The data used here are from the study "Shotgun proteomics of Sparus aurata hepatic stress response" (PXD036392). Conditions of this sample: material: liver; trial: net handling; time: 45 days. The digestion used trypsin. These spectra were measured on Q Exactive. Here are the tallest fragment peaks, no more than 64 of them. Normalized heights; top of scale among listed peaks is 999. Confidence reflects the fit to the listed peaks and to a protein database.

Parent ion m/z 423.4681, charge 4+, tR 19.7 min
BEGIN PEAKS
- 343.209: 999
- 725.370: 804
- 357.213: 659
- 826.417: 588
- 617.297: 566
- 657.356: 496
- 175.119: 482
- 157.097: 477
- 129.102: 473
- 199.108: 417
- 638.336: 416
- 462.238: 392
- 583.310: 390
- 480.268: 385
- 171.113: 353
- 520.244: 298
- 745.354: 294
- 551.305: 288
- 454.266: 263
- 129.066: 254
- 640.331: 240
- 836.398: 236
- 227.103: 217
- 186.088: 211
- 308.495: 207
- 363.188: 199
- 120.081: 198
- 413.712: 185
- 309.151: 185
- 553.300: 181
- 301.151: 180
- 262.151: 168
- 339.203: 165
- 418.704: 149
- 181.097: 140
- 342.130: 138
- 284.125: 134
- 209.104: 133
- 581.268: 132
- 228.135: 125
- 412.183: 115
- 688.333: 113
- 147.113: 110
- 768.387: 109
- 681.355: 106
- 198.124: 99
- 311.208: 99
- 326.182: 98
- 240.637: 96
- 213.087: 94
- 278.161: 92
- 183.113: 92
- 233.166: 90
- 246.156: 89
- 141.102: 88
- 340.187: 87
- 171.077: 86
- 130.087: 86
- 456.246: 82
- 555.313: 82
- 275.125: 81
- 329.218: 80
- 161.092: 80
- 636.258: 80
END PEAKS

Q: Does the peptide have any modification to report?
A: None to report.

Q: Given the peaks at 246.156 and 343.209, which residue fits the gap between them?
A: That is a gap of 97.053, so it matches proline (P) (residue mass 97.053).

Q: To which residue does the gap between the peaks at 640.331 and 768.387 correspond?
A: A difference of 128.056 is observed; it matches glutamine (Q), residue mass 128.059.

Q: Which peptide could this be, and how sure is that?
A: {"KIDPEGQPTSSAHPAR": "99%"}

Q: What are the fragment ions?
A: [(175.119, "y1"), (246.156, "y2"), (343.209, "y3"), (480.268, "y4"), (240.637, "y4++"), (551.305, "y5"), (638.336, "y6"), (725.370, "y7"), (363.188, "y7++"), (826.417, "y8"), (413.712, "y8++"), (462.238, "y9++"), (308.495, "y9+++"), (357.213, "b3"), (454.266, "b4"), (583.310, "b5"), (640.331, "b6"), (768.387, "b7"), (326.182, "y3-NH3"), (339.203, "b3-H2O"), (340.187, "b3-NH3"), (329.218, "a3"), (555.313, "a5"), (171.113, "PT-CO internal"), (181.097, "PT-H2O internal"), (186.088, "GQ internal"), (199.108, "PT internal"), (209.104, "AH internal"), (213.087, "DP internal"), (227.103, "PE internal"), (284.125, "PEG internal"), (342.130, "DPE internal"), (412.183, "PEGQ internal"), (581.268, "PTSSAH internal")]

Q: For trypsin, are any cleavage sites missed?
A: The enzyme failed to cut after K1, giving a count of 1.

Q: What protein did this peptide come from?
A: H/ACA ribonucleoprotein complex subunit 3 (NOP10, A0A671W3M4), residues 19 to 34.